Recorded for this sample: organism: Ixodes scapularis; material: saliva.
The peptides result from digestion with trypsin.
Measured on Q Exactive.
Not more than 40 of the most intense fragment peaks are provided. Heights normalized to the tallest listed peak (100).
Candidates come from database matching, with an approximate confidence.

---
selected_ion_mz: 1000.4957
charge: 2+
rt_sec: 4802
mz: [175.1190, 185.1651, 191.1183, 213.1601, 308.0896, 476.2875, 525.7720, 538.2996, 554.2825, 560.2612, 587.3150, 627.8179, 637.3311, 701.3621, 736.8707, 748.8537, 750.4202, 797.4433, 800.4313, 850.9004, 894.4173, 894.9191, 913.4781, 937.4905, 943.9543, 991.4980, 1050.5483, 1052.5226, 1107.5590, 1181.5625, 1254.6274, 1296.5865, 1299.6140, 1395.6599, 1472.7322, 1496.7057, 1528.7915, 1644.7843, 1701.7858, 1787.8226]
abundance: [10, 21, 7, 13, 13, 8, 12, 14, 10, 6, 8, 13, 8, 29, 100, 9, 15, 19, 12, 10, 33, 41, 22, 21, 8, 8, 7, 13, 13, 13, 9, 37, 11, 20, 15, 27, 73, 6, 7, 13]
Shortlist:
- LVSGFTVDEDHVYSLYR, 99%
Elemental formula: C91H134N22O29; Precursor error: +4.1 ppm; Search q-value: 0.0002
Interpreted peaks: {"y1+": 175.12, "a2+": 185.17, "b2+": 213.16, "y4+": 538.30, "b6-H2O+": 587.32, "y5+": 701.36, "y12++": 748.85, "y6+": 800.43, "y14++": 850.90, "y15++": 894.42, "y15++ isotope": 894.92, "y7+": 937.49, "y16++": 943.95, "y8+": 1052.52, "y9+": 1181.56, "y10+": 1296.59, "b12+": 1299.61, "y11+": 1395.66, "y12+": 1496.71, "b15-H2O+": 1644.78, "y15+": 1787.82}